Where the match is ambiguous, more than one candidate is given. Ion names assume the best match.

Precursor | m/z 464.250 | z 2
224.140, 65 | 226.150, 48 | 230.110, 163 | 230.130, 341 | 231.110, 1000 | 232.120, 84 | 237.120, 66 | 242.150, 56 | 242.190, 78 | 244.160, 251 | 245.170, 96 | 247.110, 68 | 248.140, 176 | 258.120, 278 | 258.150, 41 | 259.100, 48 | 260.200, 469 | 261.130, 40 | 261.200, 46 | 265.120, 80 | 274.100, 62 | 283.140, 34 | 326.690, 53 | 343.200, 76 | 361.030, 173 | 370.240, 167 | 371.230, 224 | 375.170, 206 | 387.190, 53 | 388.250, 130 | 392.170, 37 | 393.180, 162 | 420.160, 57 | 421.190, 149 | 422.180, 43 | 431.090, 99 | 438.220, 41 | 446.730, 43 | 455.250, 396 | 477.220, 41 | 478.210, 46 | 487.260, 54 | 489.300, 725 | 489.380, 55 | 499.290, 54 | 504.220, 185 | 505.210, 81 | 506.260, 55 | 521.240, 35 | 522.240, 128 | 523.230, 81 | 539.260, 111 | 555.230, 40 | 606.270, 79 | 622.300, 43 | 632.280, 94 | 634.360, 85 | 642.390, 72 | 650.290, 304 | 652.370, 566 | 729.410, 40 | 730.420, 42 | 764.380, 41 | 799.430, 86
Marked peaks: y2 +LK at 260.200, y3 +Q at 388.250, y4 +T at 489.300, y5 +Y at 652.370, y5^2 at 326.690, y6 +F at 799.430, y3-NH3 at 371.230, y5-H2O at 634.360, b2-H2O at 258.120, b3-H2O at 421.190, b4-H2O at 522.240, b5-H2O at 650.290, a2 at 248.140, precursor-H2O^2 at 455.250, internal-QL at 242.150, internal-YT-H2O at 247.110, internal-YT at 265.120, internal-TQL at 343.200, internal-YTQ at 393.180, internal-YTQL at 506.260
Candidate sequences: {"QFYTQLK": 0.99}
Elemental formula: C44H66N10O12
Matched intensity: 48%
Bonds covered: 5 of 6
Protein: Methylmalonate-semialdehyde/malonate-semialdehyde dehydrogenase [acylating], mitochondrial (Aldh6a1, Q02253)
Location: 504-510
Protein's organism: Rattus norvegicus
Peptide ends: one end was not made by the enzyme
Residues the ladder does not order: L6-K7

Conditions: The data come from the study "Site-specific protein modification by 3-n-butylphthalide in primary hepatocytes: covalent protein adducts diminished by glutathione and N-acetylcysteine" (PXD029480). Species sampled: Rattus norvegicus. Digestion was done with trypsin. Mass spectrometer used: Q Exactive HF-X.